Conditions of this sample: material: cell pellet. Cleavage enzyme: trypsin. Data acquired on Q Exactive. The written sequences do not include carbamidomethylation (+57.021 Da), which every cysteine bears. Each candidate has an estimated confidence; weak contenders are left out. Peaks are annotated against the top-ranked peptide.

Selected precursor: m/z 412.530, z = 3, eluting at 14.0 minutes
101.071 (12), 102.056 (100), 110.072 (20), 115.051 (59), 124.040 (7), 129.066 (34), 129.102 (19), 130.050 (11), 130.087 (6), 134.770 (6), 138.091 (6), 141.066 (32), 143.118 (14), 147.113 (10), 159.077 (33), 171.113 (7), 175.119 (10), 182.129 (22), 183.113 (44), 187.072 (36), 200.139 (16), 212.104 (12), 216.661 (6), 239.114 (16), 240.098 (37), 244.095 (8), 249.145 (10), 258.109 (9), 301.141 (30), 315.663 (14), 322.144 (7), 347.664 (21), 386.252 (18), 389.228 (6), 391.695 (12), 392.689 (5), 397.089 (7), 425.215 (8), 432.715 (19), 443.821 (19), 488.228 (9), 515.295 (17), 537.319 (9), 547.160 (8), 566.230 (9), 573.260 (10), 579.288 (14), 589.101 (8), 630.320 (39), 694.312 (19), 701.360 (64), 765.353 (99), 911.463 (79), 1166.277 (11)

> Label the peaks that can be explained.
101.071  imm Q
102.056  imm E
115.051  b2
129.102  y1-H2O
130.087  y1-NH3
147.113  y1
244.095  b3
315.663  y5-CH4SO++
347.664  y5++
386.252  y3-CH4SO
432.715  y7++
488.228  y8-NH3++
515.295  y4-CH4SO
579.288  y4
630.320  y5-CH4SO
694.312  y5
701.360  y6-CH4SO
765.353  y6

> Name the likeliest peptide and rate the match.
GGEQVADEM(+15.99)RK
Confidence in the match: 99%

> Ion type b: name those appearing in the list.
b2 and b3.

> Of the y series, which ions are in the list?
y1, y4, y5, y6 and y7.

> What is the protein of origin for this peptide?
Methyl-accepting chemotaxis protein (FUT82_14470, A0AAE6IVU1, Treponema phagedenis), residues 639 to 649; the same sequence is also encoded elsewhere (other genes: 4).

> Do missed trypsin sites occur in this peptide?
Cleavage did not occur after R10; the total is 1.